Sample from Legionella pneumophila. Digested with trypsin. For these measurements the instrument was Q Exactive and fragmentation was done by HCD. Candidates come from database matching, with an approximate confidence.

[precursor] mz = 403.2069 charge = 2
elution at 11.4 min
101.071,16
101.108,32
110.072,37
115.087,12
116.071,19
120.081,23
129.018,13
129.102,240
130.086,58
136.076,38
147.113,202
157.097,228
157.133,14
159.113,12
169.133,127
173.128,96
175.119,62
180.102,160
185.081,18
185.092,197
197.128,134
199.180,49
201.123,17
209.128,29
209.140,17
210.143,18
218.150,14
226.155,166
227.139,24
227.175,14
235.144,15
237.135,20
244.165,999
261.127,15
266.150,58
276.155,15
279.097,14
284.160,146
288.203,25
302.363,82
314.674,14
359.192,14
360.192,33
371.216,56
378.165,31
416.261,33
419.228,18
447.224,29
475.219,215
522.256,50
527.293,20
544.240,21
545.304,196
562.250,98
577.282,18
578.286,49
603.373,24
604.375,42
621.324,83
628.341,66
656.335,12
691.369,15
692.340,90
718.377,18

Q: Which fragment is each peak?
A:
| m/z | ion |
|---|---|
| 147.113 | y1 |
| 244.165 | y2 |
| 359.192 | y3 |
| 522.256 | y4 |
| 621.324 | y5 |
| 718.377 | y6 |
| 185.092 | b2 |
| 284.160 | b3 |
| 447.224 | b4 |
| 562.250 | b5 |
| 129.102 | y1-18 |
| 130.086 | y1-17 |
| 226.155 | y2-18 |
| 227.139 | y2-17 |
| 266.150 | b3-18 |
| 544.240 | b5-18 |
| 157.097 | a2 |
| 419.228 | a4 |
| 169.133 | internal PV-28 |
| 197.128 | internal PV |
| 279.097 | internal YD |
| 360.192 | internal PVY |
| 378.165 | internal VYD |
| 475.219 | internal PVYD |
| 101.108 | imm(K) |
| 136.076 | imm(Y) |

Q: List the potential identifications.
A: SPVYDPK
Posterior probability: 99%
Other candidates: none in contention

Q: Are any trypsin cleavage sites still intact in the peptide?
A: No site was missed.

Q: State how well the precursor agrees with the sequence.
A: -3.1 ppm, based on a calculated m/z of 403.2082.

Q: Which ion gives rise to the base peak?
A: The ion y2 gives the peak at m/z 244.165; it corresponds to the last 2 residues (PK), charge 1+.

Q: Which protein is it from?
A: SEL1-like repeat protein (I8Y58_002418, A0AAN5KSN8), residues 270 to 276 (shared; other genes: 6).